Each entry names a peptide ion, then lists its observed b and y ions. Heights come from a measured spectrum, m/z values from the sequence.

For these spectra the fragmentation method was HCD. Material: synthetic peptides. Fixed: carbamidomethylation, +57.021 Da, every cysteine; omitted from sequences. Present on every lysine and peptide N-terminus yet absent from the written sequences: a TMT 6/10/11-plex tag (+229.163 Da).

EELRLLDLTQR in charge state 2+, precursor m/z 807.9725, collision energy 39
• 1440.83 6 b10
• 1211.72 2 b8
• 1127.69 1 y9
• 1098.64 38 b7
• 983.61 3 b6
• 870.52 2 b5
• 858.50 10 y7
• 757.44 8 b4
• 745.42 7 y6
• 720.92 10 b10++
• 656.89 4 b9++
• 632.34 6 y5
• 628.87 12 y10++
• 606.36 3 b8++
• 601.34 9 b3
• 564.35 17 y9++
• 549.82 36 b7++
• 517.31 100 y4
• 507.81 1 y8++
• 492.31 2 b6++
• 488.26 24 b2
• 435.77 1 b5++
• 404.23 6 y3
• 359.21 17 b1
• 303.18 8 y2
• 175.12 51 y1

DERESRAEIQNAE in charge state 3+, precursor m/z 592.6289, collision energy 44
• 1017.50 1 y9
• 779.39 4 b11++
• 759.38 1 b4
• 722.37 5 b10++
• 716.34 4 y12++
• 658.34 11 b9++
• 651.82 3 y11++
• 630.34 1 b3
• 601.80 18 b8++
• 537.28 5 b7++
• 509.25 1 y9++
• 501.76 5 b6++
• 474.24 8 b2
• 423.71 2 b5++
• 380.20 3 b4++
• 345.20 100 b1
• 315.67 10 b3++
• 219.10 15 y2
• 148.06 39 y1

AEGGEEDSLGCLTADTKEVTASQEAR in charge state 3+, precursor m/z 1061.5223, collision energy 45
• 1563.82 3 y12
• 1504.72 2 b25++
• 1448.79 8 y11
• 1347.74 3 y10
• 1334.57 7 b11
• 1174.54 19 b10
• 1117.52 11 b9
• 1033.52 2 y17++
• 1004.44 46 b8
• 990.49 16 y9
• 917.40 100 b7
• 861.44 26 y8
• 802.38 25 b6
• 762.37 18 y7
• 724.90 11 y11++
• 673.34 57 b5
• 661.33 16 y6
• 590.29 13 y5
• 544.29 33 b4
• 503.26 7 y4
• 487.27 20 b3
• 430.25 53 b2
• 375.20 6 y3
• 301.21 55 b1
• 246.16 56 y2
• 175.12 54 y1

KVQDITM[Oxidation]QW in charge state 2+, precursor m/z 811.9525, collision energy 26
• 1418.81 2 b8
• 1290.75 16 b7
• 1143.71 23 b6
• 1042.67 27 b5
• 937.41 1 y7
• 929.58 29 b4
• 814.56 8 b3
• 809.35 1 y6
• 709.91 100 b8++
• 694.32 4 y5
• 686.50 6 b2
• 645.88 36 b7++
• 587.43 9 b1
• 581.24 6 y4
• 572.36 27 b6++
• 521.84 15 b5++
• 480.19 10 y3
• 465.29 37 b4++
• 333.16 14 y2
• 205.10 2 y1

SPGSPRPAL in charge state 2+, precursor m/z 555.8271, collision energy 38
• 811.46 2 b6
• 794.45 100 y8
• 697.40 6 y7
• 640.38 3 y6
• 558.31 57 b4
• 553.35 12 y5
• 490.28 14 b8++
• 471.28 9 b3
• 456.29 1 y4
• 454.76 3 b7++
• 406.23 88 b6++
• 397.73 6 y8++
• 317.20 85 b1
• 300.19 42 y3
• 203.14 4 y2
• 132.10 2 y1

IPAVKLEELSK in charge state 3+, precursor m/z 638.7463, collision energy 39
• 947.56 6 y6
• 834.48 7 y5
• 786.49 100 y10++
• 769.98 2 b10++
• 737.97 3 y9++
• 726.47 3 b9++
• 705.43 10 y4
• 702.45 6 y8++
• 669.92 8 b8++
• 652.91 9 y7++
• 610.41 3 b4
• 605.40 10 b7++
• 576.39 12 y3
• 540.88 5 b6++
• 511.34 3 b3
• 484.34 7 b5++
• 463.31 14 y2
• 440.31 1 b2
• 376.28 10 y1
• 343.25 88 b1

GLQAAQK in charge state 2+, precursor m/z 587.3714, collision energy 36
• 887.55 16 y6
• 798.47 51 b6
• 774.47 64 y5
• 670.41 28 b5
• 646.41 61 y4
• 599.37 68 b4
• 575.37 29 y3
• 528.33 67 b3
• 504.33 22 y2
• 400.28 30 b2
• 376.28 100 y1
• 287.19 22 b1

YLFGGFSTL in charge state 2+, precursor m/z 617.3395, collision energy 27
• 1001.53 44 b7
• 914.50 85 b6
• 767.43 100 b5
• 710.41 19 b4
• 653.39 22 b3
• 506.32 12 b2
• 233.15 57 y2
• 132.10 13 y1

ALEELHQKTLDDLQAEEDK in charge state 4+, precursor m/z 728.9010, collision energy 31
• 1291.62 3 y9
• 1176.59 3 y8
• 1147.13 2 b16++
• 1082.60 9 b15++
• 1064.57 3 y14++
• 1061.57 4 y7
• 1050.58 2 b7
• 1047.09 23 b14++
• 996.04 6 y13++
• 983.06 34 b13++
• 948.48 11 y6
• 932.01 6 y12++
• 926.51 46 b12++
• 922.52 4 b6
• 869.00 10 b11++
• 846.44 6 b18+++
• 820.42 70 y5
• 811.49 5 b10++
• 808.10 7 b17+++
• 785.46 21 b5
• 765.09 21 b16+++
• 754.95 2 b9++
• 749.39 48 y4
• 747.74 1 y15+++
• 722.07 39 b15+++
• 710.05 3 y14+++
• 704.42 9 b8++
• 698.39 100 b14+++
• 672.38 18 b4
• 655.71 48 b13+++
• 620.35 50 y3
• 618.01 94 b12+++
• 579.67 21 b11+++
• 543.33 3 b3
• 541.33 8 b10+++
• 525.79 7 b7++
• 503.63 6 b9+++
• 491.30 33 y2
• 474.75 2 y6++
• 469.95 8 b8+++
• 461.76 10 b6++
• 414.29 2 b2
• 376.28 26 y1
• 301.21 1 b1